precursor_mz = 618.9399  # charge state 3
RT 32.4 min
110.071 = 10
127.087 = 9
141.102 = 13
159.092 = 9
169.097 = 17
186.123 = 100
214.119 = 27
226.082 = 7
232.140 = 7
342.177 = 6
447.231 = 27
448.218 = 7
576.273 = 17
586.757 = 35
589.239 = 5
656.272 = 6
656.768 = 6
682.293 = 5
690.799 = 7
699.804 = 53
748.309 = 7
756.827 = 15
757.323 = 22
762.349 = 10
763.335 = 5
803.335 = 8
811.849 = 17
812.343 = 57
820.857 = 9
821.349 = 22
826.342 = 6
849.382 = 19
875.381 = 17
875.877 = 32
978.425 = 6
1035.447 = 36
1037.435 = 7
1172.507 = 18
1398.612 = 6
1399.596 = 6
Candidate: NVQN(+0.98)PEHGESWESQGR (confidence 65%); else NVQNPEHGESWESQGR via the M+1 peak (confidence 30%); else NVQ(+0.98)NPEHGESWESQGR (confidence 5%)
Neutral mass: 1853.798 Da
Peaks accounted for, taking the likeliest candidate:
186.12	a2
812.34	b14++
699.80	y12++
1035.45	y9
586.76	y10++
214.12	b2
447.23	y4
757.32	y13++
821.35	y14++
849.38	y7
1172.51	y10
576.27	y5
762.35	y6
110.07	imm H
159.09	imm W
803.34	b7-NH3
748.31	b13++
690.80	y12-H2O++
232.14	y2
1398.61	y12
978.43	y8
342.18	b3

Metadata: The analysed material came from Homo sapiens. The peptides result from digestion with trypsin. Spectra were acquired by HCD fragmentation.